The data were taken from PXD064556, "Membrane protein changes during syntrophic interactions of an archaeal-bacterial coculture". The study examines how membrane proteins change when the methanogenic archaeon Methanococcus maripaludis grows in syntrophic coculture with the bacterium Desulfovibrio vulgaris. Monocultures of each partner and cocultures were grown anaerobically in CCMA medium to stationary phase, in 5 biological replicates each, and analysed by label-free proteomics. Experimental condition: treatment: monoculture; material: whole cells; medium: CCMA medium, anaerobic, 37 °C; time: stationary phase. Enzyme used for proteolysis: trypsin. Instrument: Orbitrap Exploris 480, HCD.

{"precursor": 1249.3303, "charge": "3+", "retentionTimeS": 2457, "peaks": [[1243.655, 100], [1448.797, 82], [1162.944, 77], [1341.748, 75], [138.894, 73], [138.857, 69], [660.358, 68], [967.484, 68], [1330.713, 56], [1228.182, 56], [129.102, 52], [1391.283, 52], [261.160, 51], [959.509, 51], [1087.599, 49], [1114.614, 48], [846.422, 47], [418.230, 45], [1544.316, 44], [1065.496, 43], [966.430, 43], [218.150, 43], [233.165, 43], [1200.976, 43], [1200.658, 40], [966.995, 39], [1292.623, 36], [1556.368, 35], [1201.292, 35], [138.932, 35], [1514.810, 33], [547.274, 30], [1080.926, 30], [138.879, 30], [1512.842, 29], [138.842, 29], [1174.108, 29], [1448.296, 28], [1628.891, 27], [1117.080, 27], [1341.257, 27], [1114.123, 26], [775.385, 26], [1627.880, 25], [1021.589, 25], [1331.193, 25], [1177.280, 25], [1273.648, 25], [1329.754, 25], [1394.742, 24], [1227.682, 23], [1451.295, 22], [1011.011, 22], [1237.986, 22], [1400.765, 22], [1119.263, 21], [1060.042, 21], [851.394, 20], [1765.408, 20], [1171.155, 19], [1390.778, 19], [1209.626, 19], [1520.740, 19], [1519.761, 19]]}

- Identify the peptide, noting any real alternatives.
  FLMDESKDVNINIGEKVSVLNAEIKLADIEAEAK, confident

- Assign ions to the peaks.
  y1-H2O	129.102
y2	218.150
a2	233.165
b2	261.160
y4	418.230
y5	547.274
y6	660.358
y7	775.385
y8	846.422
b7	851.394
y9	959.509
b8	966.430
b17^2+	966.995
b19^2+	1060.042
b9	1065.496
y10	1087.599
y21^2+	1114.123
y23^2+	1227.682
y23^2+ isotope	1228.182
parent-NH3^3+	1243.655
b23^2+	1273.648
b11	1292.623
y25^2+	1341.257
y25^2+ isotope	1341.748
y26^2+	1390.778
y26^2+ isotope	1391.283
y13	1400.765
y27^2+	1448.296
y27^2+ isotope	1448.797
y14	1514.810
b13	1519.761
y15	1627.880
y15 isotope	1628.891

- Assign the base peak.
  m/z 1243.655 is assigned as parent-NH3^3+, that is, the whole peptide after loss of ammonia.

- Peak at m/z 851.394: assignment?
  The ion observed at m/z 851.394 is b7. It represents the first 7 residues (FLMDESK), charge 1+.

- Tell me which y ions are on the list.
  y2, y4, y5, y6, y7, y8, y9, y10, y13, y14, y15, y21, y23, y25, y26 and y27.

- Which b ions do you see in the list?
  b2, b7, b8, b9, b11, b13, b17, b19 and b23.